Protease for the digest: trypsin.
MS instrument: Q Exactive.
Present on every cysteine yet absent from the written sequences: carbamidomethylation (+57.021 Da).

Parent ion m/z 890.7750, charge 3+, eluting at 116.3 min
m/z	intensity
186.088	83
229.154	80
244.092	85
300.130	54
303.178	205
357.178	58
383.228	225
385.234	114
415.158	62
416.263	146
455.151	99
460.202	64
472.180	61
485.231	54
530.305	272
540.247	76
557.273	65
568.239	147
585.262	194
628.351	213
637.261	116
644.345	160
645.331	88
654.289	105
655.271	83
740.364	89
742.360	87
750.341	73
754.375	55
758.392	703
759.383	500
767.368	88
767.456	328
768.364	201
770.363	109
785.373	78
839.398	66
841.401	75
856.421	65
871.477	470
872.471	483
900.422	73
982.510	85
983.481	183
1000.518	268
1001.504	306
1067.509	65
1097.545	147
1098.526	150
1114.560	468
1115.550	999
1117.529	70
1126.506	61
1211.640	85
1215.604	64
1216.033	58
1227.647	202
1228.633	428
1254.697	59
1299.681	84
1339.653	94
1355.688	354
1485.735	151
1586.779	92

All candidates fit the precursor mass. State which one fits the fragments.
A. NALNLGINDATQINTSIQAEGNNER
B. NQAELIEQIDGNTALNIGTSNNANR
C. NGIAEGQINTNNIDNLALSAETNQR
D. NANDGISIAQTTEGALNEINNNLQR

It's D: NANDGISIAQTTEGALNEINNNLQR. Matched b and y ion counts: 3 for A, 1 for B, 3 for C and 16 for D.

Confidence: 0.99
Marked peaks: 186.09: b2 | 244.09: internal NE | 300.13: b3 | 303.18: y2 | 357.18: internal LNE | 415.16: b4 | 416.26: y3 | 455.15: b5-NH3 | 460.20: internal QTTE | 472.18: b5 | 530.31: y4 | 557.27: a6 | 568.24: b6-NH3 | 585.26: b6 | 644.35: y5 | 654.29: b7-H2O | 655.27: b7-NH3 | 758.39: y6 | 767.37: b8-H2O | 785.37: b8 | 839.40: b9-NH3 | 856.42: b9 | 871.48: y7 | 982.51: y8-H2O | 1000.52: y8 | 1067.51: b11-H2O | 1097.55: y9-NH3 | 1114.56: y9 | 1227.65: y10